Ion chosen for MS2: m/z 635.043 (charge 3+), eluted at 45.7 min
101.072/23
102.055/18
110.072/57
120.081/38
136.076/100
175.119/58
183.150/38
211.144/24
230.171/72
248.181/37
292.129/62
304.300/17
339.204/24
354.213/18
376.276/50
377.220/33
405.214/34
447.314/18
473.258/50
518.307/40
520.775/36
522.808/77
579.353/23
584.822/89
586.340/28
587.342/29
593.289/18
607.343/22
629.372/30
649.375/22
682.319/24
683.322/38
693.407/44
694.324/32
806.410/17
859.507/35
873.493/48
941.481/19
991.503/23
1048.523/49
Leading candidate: [TMT6plex]-DK[TMT6plex]INDLVEFPVR
Estimated confidence: 0.90
Molecular formula: C81[13C]8H145N19[15N]2O24
Calculated mass: 1902.0980 Da
Intensity explained: 30%
Cleavages seen: 4 of 11
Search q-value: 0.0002
Species: Rattus norvegicus
Order not shown by the fragments: D1-D5, V7-E8, F9-V11
Assigned peaks: 102.055 = immonium E, 120.081 = immonium F, 175.119 = y1, 230.171 = whole tag, 354.213 = y3-NH3, 518.307 = y4, 522.808 = b5^2+, 579.353 = b6^2+, 629.372 = parent-NH3^3+, 693.407 = b8^2+, 859.507 = y7

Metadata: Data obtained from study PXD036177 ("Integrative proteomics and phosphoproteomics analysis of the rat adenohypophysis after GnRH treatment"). The material is from Rattus norvegicus. Experimental condition: material: adenohypophysis; multiplexed conditions: negative control and GnRH (gonadorelin) treated. The peptides come from proteins digested with trypsin. Peptides were fragmented with HCD and the spectra were recorded on Q Exactive HF.